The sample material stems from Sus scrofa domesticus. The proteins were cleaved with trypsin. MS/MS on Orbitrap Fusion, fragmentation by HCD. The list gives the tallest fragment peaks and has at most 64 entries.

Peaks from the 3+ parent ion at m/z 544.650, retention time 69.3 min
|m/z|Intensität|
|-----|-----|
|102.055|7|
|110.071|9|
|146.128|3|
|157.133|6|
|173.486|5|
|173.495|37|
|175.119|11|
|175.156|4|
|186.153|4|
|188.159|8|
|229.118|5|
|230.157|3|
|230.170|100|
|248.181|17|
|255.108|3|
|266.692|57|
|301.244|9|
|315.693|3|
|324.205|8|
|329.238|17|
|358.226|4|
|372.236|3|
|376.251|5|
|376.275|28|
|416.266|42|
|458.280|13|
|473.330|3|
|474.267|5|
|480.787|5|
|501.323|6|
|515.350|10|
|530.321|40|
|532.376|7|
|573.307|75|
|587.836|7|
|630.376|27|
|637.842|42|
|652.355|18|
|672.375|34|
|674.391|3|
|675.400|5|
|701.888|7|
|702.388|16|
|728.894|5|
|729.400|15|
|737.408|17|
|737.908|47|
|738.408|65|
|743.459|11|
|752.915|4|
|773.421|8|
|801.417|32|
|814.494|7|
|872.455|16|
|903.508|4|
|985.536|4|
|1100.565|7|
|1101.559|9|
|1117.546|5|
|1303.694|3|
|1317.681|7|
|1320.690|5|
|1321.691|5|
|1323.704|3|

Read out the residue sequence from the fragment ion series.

Charge 3+ and m/z 544.650 put the neutral mass of the precursor at 1630.928 Da.

Start at 19.018 (water plus a proton) and follow the y series from the C-terminus:
y1 376.275: +357.257 = K(+229.16)
y2 532.376: +156.101 = R
y? 1303.694: +771.318 = a gap, not read here
Gap from the last y ion to MH+: 328.24 = V with the terminal +229.16

b fragments, read from the N-terminus, starting with one proton (1.007):
b1 329.238: +328.231 = V with the terminal +229.16
b2 458.280: +129.042 = E
b3 573.307: +115.027 = D
b4 672.375: +99.068 = V
b5 801.417: +129.042 = E
b6 872.455: +71.038 = A
b7 985.536: +113.081 = L/I
b8 1100.565: +115.029 = D
Last b -> MH+ - H2O (whole peptide): 513.36 = a mass that would fit K(+229.16) + R

Match = [TMT6plex]-VEDVEALDRK[TMT6plex], mass (calc.) = 1630.930 Da. Note that the steps do not separate L from I.

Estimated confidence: 99%
Explained peaks: 376.275 [y1], 532.376 [y2], 266.692 [y2^2], 324.205 [y3^2], 416.266 [y5^2], 480.787 [y6^2], 530.321 [y7^2], 587.836 [y8^2], 1303.694 [y9], 652.355 [y9^2], 329.238 [b1], 458.280 [b2], 573.307 [b3], 672.375 [b4], 801.417 [b5], 872.455 [b6], 985.536 [b7], 1100.565 [b8], 515.350 [y2-NH3], 630.376 [y3-NH3], 315.693 [y3-NH3^2], 743.459 [y4-NH3], 372.236 [y4-NH3^2], 814.494 [y5-NH3], 301.244 [a1], 773.421 [a5], 229.118 [int VE], 102.055 [imm(E)], 230.170 [tag ion], 1101.559 [b8+i]